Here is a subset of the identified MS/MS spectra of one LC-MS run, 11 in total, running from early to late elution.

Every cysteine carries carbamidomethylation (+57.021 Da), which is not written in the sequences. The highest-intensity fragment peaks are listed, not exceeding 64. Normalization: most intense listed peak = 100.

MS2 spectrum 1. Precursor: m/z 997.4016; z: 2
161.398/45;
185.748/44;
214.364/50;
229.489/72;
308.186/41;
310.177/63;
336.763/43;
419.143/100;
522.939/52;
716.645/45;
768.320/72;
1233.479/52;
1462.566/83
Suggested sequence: SSEDINDSSYQDNNDYK (strong, 90%)
Bond coverage: 4 of 16
Measured neutral mass: 1992.789 Da
Labelled peaks:
b4 419.143
y12 1462.566
y6 768.320
y2 310.177

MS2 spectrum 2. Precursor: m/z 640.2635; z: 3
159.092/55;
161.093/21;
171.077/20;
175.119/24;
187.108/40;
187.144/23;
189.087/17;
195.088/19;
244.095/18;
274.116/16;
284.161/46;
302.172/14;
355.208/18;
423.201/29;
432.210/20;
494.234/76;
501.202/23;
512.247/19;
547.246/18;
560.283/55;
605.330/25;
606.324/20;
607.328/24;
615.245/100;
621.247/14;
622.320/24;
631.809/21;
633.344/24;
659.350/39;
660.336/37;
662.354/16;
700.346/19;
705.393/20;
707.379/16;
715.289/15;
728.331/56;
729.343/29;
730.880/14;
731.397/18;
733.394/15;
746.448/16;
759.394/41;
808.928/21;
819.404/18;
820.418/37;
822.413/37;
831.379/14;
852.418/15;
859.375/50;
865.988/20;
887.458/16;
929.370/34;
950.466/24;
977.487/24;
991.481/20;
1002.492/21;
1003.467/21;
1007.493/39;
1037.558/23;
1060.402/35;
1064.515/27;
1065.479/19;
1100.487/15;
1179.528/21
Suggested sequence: RDDNNLMMNEDTCYK (strong, 90%)
Bond coverage: 5 of 14
Measured neutral mass: 1917.769 Da
Labelled peaks:
b5 615.245
b6 728.331
b7 859.375
y8 1060.402
y7 929.370
b4 501.202
a7 831.379

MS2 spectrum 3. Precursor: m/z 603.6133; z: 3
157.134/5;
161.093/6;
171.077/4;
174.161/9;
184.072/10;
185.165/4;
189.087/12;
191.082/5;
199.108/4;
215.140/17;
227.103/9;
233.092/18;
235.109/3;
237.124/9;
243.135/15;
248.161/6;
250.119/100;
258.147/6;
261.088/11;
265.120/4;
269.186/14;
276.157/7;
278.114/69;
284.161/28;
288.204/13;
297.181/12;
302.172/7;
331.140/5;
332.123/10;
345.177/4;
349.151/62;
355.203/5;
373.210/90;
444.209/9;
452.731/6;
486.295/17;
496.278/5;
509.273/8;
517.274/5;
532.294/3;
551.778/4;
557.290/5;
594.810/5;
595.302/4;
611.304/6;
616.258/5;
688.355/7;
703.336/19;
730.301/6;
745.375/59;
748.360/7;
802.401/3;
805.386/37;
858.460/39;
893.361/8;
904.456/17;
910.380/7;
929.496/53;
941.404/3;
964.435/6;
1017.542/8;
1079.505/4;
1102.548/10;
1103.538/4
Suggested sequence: NYDSHIYNVGENDIR (strong, 90%)
Bond coverage: 6 of 14
Measured neutral mass: 1807.818 Da
Labelled peaks:
a2 250.119
b2 278.114
y6 703.336
y2 288.204
b2-NH3 261.088
y4 517.274
y9 1079.505
y7 802.401
Likely interfering peptide: STLVGHDTFTK (2+), giving b2 189.087, y2 248.161, b3 302.172, y4 496.278, y5 611.304, y6 748.360, y7 805.386, y8 904.456, y9 1017.542

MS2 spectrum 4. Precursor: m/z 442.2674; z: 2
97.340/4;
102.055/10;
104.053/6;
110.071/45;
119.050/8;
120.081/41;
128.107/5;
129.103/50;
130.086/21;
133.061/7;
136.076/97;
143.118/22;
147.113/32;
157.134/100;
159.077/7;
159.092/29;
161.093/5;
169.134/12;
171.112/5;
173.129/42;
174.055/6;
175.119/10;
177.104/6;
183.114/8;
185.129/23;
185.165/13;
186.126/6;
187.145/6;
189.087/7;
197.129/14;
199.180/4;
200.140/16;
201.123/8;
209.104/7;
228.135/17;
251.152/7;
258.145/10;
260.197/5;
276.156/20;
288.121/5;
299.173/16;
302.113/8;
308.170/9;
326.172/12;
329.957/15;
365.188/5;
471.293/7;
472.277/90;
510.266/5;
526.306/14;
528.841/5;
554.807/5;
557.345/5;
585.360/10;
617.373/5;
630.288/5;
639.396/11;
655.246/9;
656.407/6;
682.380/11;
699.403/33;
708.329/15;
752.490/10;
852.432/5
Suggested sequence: ALNIPVEK (very strong, 99%)
Bond coverage: 5 of 7
Measured neutral mass: 882.520 Da
Labelled peaks:
a2 157.134
y4 472.277
y1-H2O 129.103
y6 699.403
y1 147.113
b2 185.129
y1-NH3 130.086
y2 276.156
b3 299.173
int PVE 326.172
y6-NH3 682.380
Imm-E 102.055
y5 585.360
y2-H2O 258.145

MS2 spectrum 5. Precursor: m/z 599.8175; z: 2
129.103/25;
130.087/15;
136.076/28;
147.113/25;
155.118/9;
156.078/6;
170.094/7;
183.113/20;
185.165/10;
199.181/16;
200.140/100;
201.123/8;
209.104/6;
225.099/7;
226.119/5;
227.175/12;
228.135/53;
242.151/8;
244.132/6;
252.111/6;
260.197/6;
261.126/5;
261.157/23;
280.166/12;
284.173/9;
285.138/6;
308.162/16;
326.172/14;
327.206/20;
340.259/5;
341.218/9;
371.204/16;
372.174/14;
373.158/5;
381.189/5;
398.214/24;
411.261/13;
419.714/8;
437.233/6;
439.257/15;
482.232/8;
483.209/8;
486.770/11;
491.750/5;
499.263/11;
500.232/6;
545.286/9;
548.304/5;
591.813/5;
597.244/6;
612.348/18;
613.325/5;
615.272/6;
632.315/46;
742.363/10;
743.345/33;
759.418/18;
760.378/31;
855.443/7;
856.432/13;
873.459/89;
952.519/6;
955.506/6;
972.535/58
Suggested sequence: [Gln->pyro-Glu]-QTLLQSFHNK (very strong, 99%)
Bond coverage: 7 of 9
Measured neutral mass: 1197.620 Da
Labelled peaks:
y7 873.459
y5 632.315
y6-NH3 743.345
y6 760.378
y1-H2O 129.103
y1 147.113
y3 398.214
y2 261.157
b3-H2O 308.162
b4 439.257
y1-NH3 130.087
b3 326.172
y6-NH3(2+) 372.174
a4 411.261
y7-NH3 856.432
y6-H2O 742.363
y4 545.286
y7-H2O 855.443
y2-NH3 244.132
y7(2+) 437.233
y3-NH3 381.189
Likely interfering peptide: NLVNFLQSHK (2+), giving b2 228.135, y2 284.173, b3 327.206, y3 371.204, y4 499.263, y5 612.348, y6 759.418, y8 972.535

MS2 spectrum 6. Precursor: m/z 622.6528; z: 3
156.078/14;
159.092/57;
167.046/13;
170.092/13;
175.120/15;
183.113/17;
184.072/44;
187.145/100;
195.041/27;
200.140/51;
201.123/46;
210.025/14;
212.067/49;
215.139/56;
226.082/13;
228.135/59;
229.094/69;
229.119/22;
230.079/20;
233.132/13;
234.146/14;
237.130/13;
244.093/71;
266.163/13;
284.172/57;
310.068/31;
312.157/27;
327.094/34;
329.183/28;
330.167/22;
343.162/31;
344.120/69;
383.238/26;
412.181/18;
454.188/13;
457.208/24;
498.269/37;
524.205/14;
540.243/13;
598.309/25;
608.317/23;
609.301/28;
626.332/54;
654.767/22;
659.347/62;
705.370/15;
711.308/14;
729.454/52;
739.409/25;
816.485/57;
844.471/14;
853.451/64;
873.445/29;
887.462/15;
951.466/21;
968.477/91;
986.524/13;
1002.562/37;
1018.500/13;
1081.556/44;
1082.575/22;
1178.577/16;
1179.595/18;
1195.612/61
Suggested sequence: NNDITINLDNIQDVHK (very strong, 99%)
Bond coverage: 12 of 15
Measured neutral mass: 1864.937 Da
Labelled peaks:
int IT-CO 187.145
y8 968.477
int QD 244.093
b3 344.120
b2 229.094
y7 853.451
y10 1195.612
int IN 228.135
y2 284.172
int IT 215.139
y5 626.332
int IN-CO 200.140
b2-NH3 212.067
int DI-CO 201.123
y9 1081.556
y4 498.269
b3-NH3 327.094
int NDI 343.162
int TIN 329.183
y5-NH3 609.301
int DIT-H2O 312.157
y3 383.238
y6 739.409
y10(2+) 598.309
b4 457.208
y5-H2O 608.317
int DIT 330.167
int DI 229.119
y8-NH3 951.466
int ND 230.079
y10-NH3 1178.577
y12(2+) 705.370
b5-H2O 540.243
y2-H2O 266.163

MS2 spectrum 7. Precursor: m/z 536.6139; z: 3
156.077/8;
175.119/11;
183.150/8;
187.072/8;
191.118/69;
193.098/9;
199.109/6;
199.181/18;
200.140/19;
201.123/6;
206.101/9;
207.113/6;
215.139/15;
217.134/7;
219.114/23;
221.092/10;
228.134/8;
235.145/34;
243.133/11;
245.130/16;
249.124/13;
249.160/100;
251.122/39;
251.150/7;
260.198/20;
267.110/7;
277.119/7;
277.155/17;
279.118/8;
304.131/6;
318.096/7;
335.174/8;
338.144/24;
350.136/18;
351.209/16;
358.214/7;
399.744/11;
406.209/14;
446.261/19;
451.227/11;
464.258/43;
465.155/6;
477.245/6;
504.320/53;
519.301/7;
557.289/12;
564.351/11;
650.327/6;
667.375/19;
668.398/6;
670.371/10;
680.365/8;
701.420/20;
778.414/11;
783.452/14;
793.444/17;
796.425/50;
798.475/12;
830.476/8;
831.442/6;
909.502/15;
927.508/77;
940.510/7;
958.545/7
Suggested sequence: AFEGYLPEHILYR (strong, 90%)
Bond coverage: 5 of 12
Measured neutral mass: 1606.820 Da
Labelled peaks:
y7 927.508
a2 191.118
y7(2+) 464.258
b2 219.114
int EGY 350.136
y5(2+) 351.209
y7-H2O 909.502
y1 175.119
y4 564.351
int LPEH 477.245

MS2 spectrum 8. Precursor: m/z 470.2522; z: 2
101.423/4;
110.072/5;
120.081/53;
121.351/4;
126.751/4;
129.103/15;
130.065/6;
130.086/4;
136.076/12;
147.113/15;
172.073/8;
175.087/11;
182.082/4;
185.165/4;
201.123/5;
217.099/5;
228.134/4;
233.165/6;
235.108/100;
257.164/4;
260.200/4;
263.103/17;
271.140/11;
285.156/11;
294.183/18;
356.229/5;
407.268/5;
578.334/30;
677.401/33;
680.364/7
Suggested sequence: DFVGNLFK (very strong, 99%)
Bond coverage: 5 of 7
Measured neutral mass: 938.490 Da
Labelled peaks:
a2 235.108
Imm-F 120.081
y6 677.401
y5 578.334
y2 294.183
b2 263.103
y1 147.113
y1-H2O 129.103
int VGN 271.140
int GNL 285.156
int GN 172.073
y3 407.268
y1-NH3 130.086
int NL 228.134

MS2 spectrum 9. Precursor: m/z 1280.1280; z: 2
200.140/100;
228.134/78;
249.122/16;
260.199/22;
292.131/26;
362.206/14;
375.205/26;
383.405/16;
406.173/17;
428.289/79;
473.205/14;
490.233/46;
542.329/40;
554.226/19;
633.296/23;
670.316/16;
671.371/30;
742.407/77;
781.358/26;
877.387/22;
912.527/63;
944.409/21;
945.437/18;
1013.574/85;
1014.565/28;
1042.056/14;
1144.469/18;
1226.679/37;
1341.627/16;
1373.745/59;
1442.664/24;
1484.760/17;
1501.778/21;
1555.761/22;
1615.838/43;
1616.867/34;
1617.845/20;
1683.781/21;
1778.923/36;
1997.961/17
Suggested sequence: NIFDYQYNQFNVTGIAENPALK (very strong, 99%)
Bond coverage: 15 of 21
Measured neutral mass: 2558.241 Da
Labelled peaks:
a2 200.140
y10 1013.574
y4 428.289
b2 228.134
y7 742.407
y9 912.527
y13 1373.745
b4 490.233
y15 1615.838
y5 542.329
y12 1226.679
y16 1778.923
y6 671.371
b3 375.205
int YQ 292.131
b6 781.358
y2 260.199
b7 944.409
y14 1501.778
int FDYQ 554.226
y14-NH3 1484.760
int QYN 406.173
b4-NH3 473.205

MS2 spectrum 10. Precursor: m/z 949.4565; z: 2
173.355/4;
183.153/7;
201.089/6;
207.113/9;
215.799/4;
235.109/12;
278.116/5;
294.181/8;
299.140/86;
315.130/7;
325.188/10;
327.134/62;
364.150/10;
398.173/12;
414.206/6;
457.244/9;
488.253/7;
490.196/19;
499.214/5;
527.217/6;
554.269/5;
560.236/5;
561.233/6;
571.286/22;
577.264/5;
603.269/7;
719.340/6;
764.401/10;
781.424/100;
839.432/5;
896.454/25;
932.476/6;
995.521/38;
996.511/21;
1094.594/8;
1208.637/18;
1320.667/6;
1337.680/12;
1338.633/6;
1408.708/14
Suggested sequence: YYYAENVVDPLNYFK (very strong, 99%)
Bond coverage: 11 of 14
Measured neutral mass: 1896.898 Da
Labelled peaks:
y6 781.424
a2 299.140
b2 327.134
y8 995.521
y7 896.454
y4 571.286
b3 490.196
y10 1208.637
y12 1408.708
y11 1337.680
int YYA 398.173
int YA 235.109
int PLN 325.188
y6-NH3 764.401
int YAE 364.150
y3 457.244
int YA-CO 207.113
y9 1094.594
y2 294.181
int PLNY 488.253
int AEN 315.130
int YYAE 527.217
y11-NH3 1320.667
b4 561.233
int AE 201.089
y4-NH3 554.269
int NY 278.116

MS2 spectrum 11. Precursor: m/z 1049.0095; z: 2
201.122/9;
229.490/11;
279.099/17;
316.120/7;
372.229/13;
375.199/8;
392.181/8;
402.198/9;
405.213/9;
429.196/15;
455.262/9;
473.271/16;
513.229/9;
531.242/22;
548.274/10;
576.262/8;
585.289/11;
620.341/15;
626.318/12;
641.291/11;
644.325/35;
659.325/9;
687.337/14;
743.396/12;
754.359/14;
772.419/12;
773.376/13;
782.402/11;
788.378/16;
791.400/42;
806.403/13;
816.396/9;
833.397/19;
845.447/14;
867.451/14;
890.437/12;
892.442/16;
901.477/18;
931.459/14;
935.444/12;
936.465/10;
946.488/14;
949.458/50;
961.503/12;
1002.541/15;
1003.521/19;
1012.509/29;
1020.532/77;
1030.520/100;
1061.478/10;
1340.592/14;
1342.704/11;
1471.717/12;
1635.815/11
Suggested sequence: YDIAYESFQIIIDSYEK (strong, 90%)
Bond coverage: 6 of 16
Measured neutral mass: 2096.004 Da
Labelled peaks:
b2 279.099
y6 754.359
y7 867.451
y12 1471.717
y11 1342.704
b3 392.181

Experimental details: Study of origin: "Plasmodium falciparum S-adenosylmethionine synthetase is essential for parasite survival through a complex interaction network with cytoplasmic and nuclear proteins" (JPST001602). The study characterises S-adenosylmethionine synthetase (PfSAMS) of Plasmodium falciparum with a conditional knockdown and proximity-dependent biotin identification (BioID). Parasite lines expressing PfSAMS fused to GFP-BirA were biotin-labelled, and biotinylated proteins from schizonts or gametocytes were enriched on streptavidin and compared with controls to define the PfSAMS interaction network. Conditions of this sample: organism: Plasmodium falciparum; strain: NF54; extract: streptavidin pull-down of biotinylated proteins; method: nanoLC-MS/MS Orbitrap Exploris 480 DDA positive mode. For digestion, trypsin was used. Fragmented by HCD.